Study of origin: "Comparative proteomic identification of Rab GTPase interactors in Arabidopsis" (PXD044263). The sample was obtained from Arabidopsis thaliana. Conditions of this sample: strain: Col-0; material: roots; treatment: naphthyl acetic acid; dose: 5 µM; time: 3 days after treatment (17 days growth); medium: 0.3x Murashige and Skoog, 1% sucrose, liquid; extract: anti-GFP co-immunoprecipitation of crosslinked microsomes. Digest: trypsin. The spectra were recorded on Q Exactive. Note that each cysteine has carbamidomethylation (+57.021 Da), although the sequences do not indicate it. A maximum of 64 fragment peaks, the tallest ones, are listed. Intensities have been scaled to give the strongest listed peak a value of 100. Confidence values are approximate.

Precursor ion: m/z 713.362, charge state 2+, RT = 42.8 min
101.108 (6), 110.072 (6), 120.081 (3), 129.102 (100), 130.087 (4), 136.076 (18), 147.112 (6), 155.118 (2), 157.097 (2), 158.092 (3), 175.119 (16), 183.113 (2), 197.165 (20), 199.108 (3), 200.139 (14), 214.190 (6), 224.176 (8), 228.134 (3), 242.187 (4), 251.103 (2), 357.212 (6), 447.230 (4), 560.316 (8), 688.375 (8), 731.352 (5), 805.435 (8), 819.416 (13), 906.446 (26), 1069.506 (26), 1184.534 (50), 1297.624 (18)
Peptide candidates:
1. KIDYSMQLNASR, 99%
PTMs: none; Calculated mass: 1424.7082 Da; Cleavages seen: 9 of 11; Precursor neutral mass: 1424.709 Da; Stretches of unproven order: N9-S11
Identified fragments:
101.108 6 a1
110.072 6 ?
120.081 3 ?
129.102 100 ?
130.087 4 ?
136.076 18 immonium Y
147.112 6 ?
155.118 2 ?
157.097 2 ?
158.092 3 y1-NH3
175.119 16 y1
183.113 2 ?
197.165 20 ?
199.108 3 ?
200.139 14 LN-CO internal
214.190 6 a2
224.176 8 b2-H2O
228.134 3 LN internal
242.187 4 b2
251.103 2 YS internal
357.212 6 b3
447.230 4 y4
560.316 8 y5
688.375 8 y6
731.352 5 ?
805.435 8 ?
819.416 13 y7
906.446 26 y8
1069.506 26 y9
1184.534 50 y10
1297.624 18 y11